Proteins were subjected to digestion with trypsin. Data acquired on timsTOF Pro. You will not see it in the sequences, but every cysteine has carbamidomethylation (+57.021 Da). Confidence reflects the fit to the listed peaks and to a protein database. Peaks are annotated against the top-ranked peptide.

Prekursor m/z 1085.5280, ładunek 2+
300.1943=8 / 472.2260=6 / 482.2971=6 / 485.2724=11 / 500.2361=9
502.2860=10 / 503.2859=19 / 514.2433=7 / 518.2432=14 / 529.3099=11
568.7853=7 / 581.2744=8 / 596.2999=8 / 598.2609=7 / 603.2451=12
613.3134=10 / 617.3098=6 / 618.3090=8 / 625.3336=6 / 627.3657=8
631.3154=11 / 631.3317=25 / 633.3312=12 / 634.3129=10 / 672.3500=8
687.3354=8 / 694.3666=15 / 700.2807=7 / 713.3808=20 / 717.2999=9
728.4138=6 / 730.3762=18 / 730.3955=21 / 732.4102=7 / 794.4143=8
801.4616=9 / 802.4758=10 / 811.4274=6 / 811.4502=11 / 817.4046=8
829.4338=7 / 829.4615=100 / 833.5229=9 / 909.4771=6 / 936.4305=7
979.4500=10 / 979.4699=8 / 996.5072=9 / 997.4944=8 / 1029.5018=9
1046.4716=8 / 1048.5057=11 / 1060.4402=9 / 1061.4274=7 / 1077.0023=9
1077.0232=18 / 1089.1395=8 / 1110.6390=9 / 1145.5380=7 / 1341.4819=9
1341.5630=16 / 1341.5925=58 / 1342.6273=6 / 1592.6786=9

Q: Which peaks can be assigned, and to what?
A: 603.2451 (y5), 717.2999 (y6 +N), 1060.4402 (y9 +DDL), 1341.5925 (y12 +PAL), 979.4699 (y18(2+)), 300.1943 (b3 +IVS), 502.2860 (b5 +TT), 631.3317 (b6 +E), 730.3955 (b7 +V), 829.4615 (b8 +V), 1110.6390 (b11 +PAL), 996.5072 (b19(2+)), 700.2807 (y6-NH3), 613.3134 (b6-H2O), 811.4502 (b8-H2O), 1077.0232 (parent-NH3(2+))

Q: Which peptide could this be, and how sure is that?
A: IVSTTEVVPALDDLNSHVTC
Confidence: high, 99%
Lower-ranked matches: -

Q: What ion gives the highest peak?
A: The peak at m/z 829.4615 is the ion b8, which here means the first 8 residues (IVSTTEVV), charge 1+.